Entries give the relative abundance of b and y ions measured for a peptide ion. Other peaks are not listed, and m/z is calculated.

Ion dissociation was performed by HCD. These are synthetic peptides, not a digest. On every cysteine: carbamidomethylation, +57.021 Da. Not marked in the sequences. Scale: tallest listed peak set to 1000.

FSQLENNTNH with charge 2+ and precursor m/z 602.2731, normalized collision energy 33
m/z 841.380 (1000) <y7>
m/z 728.296 (930) <y6>
m/z 156.077 (630) <y1>
m/z 599.253 (520) <y5>
m/z 270.120 (340) <y2>
m/z 363.166 (310) <b3>
m/z 371.167 (280) <y3>
m/z 485.210 (260) <y4>
m/z 235.108 (220) <b2>
m/z 1056.470 (210) <y9>
m/z 969.438 (110) <y8>

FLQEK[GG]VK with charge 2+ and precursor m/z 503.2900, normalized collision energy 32
m/z 745.420 (1000) <y5>
m/z 617.362 (440) <y4>
m/z 858.504 (260) <y6>
m/z 261.160 (220) <b2>
m/z 488.319 (220) <y3>
m/z 147.113 (80) <y1>
m/z 246.181 (70) <y2>
m/z 429.756 (70) <y6^2>
m/z 389.218 (40) <b3>
m/z 373.214 (30) <y5^2>
m/z 518.261 (10) <b4>
m/z 760.399 (10) <b5>

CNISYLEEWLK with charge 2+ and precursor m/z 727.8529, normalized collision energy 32
m/z 275.081 (1000) <b2>
m/z 1067.541 (710) <y8>
m/z 980.509 (320) <y7>
m/z 817.445 (280) <y6>
m/z 388.165 (230) <b3>
m/z 1180.625 (220) <y9>
m/z 446.276 (180) <y3>
m/z 704.361 (180) <y5>
m/z 575.319 (160) <y4>
m/z 147.113 (150) <y1>
m/z 260.197 (120) <y2>
m/z 475.197 (60) <b4>
m/z 1294.668 (20) <y10>

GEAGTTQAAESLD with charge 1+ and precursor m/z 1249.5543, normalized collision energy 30
m/z 716.321 (1000) <b8>
m/z 787.358 (674) <b9>
m/z 645.284 (533) <b7>
m/z 916.401 (478) <b10>
m/z 258.108 (467) <b3>
m/z 416.178 (380) <b5>
m/z 605.278 (348) <y6>
m/z 517.225 (283) <b6>
m/z 733.336 (272) <y7>
m/z 1003.433 (272) <b11>
m/z 315.130 (261) <b4>
m/z 534.241 (261) <y5>

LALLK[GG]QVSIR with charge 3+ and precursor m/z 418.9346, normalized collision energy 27
m/z 375.235 (1000) <y3>
m/z 602.362 (720) <y5>
m/z 474.303 (700) <y4>
m/z 185.128 (640) <b2>
m/z 479.296 (550) <y7^2>
m/z 422.754 (460) <y6^2>
m/z 844.500 (410) <y6>
m/z 535.838 (400) <y8^2>
m/z 298.213 (270) <b3>
m/z 571.356 (250) <y9^2>
m/z 175.119 (160) <y1>
m/z 957.584 (130) <y7>
m/z 288.203 (100) <y2>
m/z 781.493 (70) <b6>
m/z 411.297 (50) <b4>
m/z 653.434 (40) <b5>
m/z 327.221 (30) <b5^2>
m/z 237.655 (10) <y4^2>
m/z 391.250 (10) <b6^2>

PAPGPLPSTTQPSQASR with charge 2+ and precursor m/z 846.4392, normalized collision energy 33
m/z 1159.570 (1000) <y11>
m/z 762.394 (980) <y15^2>
m/z 580.289 (230) <y11^2>
m/z 645.331 (190) <y6>
m/z 797.913 (110) <y16^2>
m/z 169.097 (70) <b2>
m/z 874.438 (70) <y8>
m/z 1062.517 (70) <y10>
m/z 1369.707 (70) <y13>
m/z 685.357 (60) <y13^2>
m/z 713.868 (60) <y14^2>
m/z 1426.729 (60) <y14>
m/z 533.308 (50) <b6>
m/z 773.390 (50) <y7>
m/z 975.485 (50) <y9>
m/z 323.171 (40) <b4>
m/z 1272.654 (40) <y12>
m/z 1523.781 (30) <y15>
m/z 175.119 (20) <y1>
m/z 333.188 (20) <y3>
m/z 262.151 (10) <y2>
m/z 266.150 (10) <b3>
m/z 636.831 (10) <y12^2>

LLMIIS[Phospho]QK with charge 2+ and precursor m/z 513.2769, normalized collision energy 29
m/z 799.378 (1000) <y6>
m/z 227.175 (940) <b2>
m/z 668.338 (280) <y5>
m/z 358.216 (210) <b3>
m/z 912.462 (170) <y7>
m/z 442.170 (100) <y3>
m/z 555.254 (90) <y4>
m/z 275.171 (70) <y2>
m/z 147.113 (60) <y1>
m/z 400.193 (60) <y6^2>
m/z 471.300 (30) <b4>

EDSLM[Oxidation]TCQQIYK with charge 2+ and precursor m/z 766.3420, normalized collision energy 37
m/z 310.176 (1000) <y2>
m/z 147.113 (580) <y1>
m/z 940.456 (580) <y7>
m/z 245.077 (440) <b2>
m/z 839.408 (390) <y6>
m/z 332.109 (370) <b3>
m/z 423.260 (270) <y3>
m/z 551.319 (220) <y4>
m/z 1087.491 (190) <y8>
m/z 679.377 (130) <y5>
m/z 445.193 (50) <b4>
m/z 420.208 (10) <y6^2>
m/z 592.228 (10) <b5>
m/z 1200.575 (10) <y9>

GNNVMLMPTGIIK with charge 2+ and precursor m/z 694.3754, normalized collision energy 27
m/z 1003.568 (1000) <y9>
m/z 872.527 (440) <y8>
m/z 628.403 (430) <y6>
m/z 759.443 (390) <y7>
m/z 286.115 (270) <b3>
m/z 385.183 (230) <b4>
m/z 172.072 (120) <b2>
m/z 1102.636 (120) <y10>
m/z 516.224 (60) <b5>
m/z 629.308 (50) <b6>
m/z 260.197 (40) <y2>
m/z 147.113 (20) <y1>
m/z 430.302 (20) <y4>
m/z 1216.679 (10) <y11>

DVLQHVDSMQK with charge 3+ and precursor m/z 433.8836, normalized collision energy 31
m/z 422.703 (1000) <y7^2>
m/z 844.398 (786) <y7>
m/z 608.271 (571) <y5>
m/z 707.339 (536) <y6>
m/z 215.103 (428) <b2>
m/z 543.274 (393) <y9^2>
m/z 493.244 (357) <y4>
m/z 147.113 (322) <y1>
m/z 275.171 (107) <y2>
m/z 593.304 (107) <b5>
m/z 406.212 (71) <y3>
m/z 486.732 (71) <y8^2>

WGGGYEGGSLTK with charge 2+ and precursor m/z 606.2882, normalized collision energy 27
m/z 1025.490 (1000) <y11>
m/z 968.468 (620) <y10>
m/z 562.320 (570) <y6>
m/z 691.362 (370) <y7>
m/z 911.447 (240) <y9>
m/z 244.108 (200) <b2>
m/z 248.160 (170) <y2>
m/z 854.425 (160) <y8>
m/z 147.113 (110) <y1>
m/z 505.298 (80) <y5>
m/z 301.130 (70) <b3>
m/z 358.151 (60) <b4>
m/z 361.245 (40) <y3>
m/z 448.277 (40) <y4>
m/z 521.214 (40) <b5>
m/z 650.257 (30) <b6>

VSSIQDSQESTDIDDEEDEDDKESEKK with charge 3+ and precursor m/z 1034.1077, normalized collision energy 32
m/z 1293.520 (1000) <y22^2>
m/z 1349.036 (974) <b24^2>
m/z 1236.007 (869) <y21^2>
m/z 1063.940 (790) <y18^2>
m/z 748.420 (763) <y6>
m/z 491.282 (684) <y4>
m/z 275.208 (658) <y2>
m/z 863.447 (658) <y7>
m/z 274.140 (631) <b3>
m/z 187.108 (579) <b2>
m/z 1128.462 (579) <y19^2>
m/z 1107.516 (526) <y9>
m/z 620.325 (500) <y5>
m/z 1710.682 (474) <y14>
m/z 1222.543 (447) <y10>
m/z 855.845 (421) <y14^2>
m/z 912.387 (421) <y15^2>
m/z 1020.424 (421) <y17^2>
m/z 1595.656 (421) <y13>
m/z 798.331 (368) <y13^2>
m/z 1480.629 (368) <y12>
m/z 969.900 (342) <y16^2>
m/z 978.474 (342) <y8>
m/z 1357.550 (342) <y23^2>
m/z 1351.586 (290) <y11>
m/z 147.113 (263) <y1>
m/z 387.224 (237) <b4>
m/z 404.250 (237) <y3>
m/z 740.818 (184) <y12^2>
m/z 1823.766 (184) <y15>
m/z 515.282 (158) <b5>
m/z 611.775 (132) <y10^2>
m/z 630.309 (132) <b6>
m/z 554.262 (105) <y9^2>
m/z 1192.491 (105) <y20^2>
m/z 1414.092 (105) <y24^2>
m/z 1457.608 (105) <y25^2>
m/z 1938.793 (105) <y16>
m/z 432.227 (79) <y7^2>
m/z 676.297 (79) <y11^2>
m/z 974.443 (79) <b9>
m/z 489.741 (53) <y8^2>
m/z 1277.549 (53) <b12>
m/z 374.714 (26) <y6^2>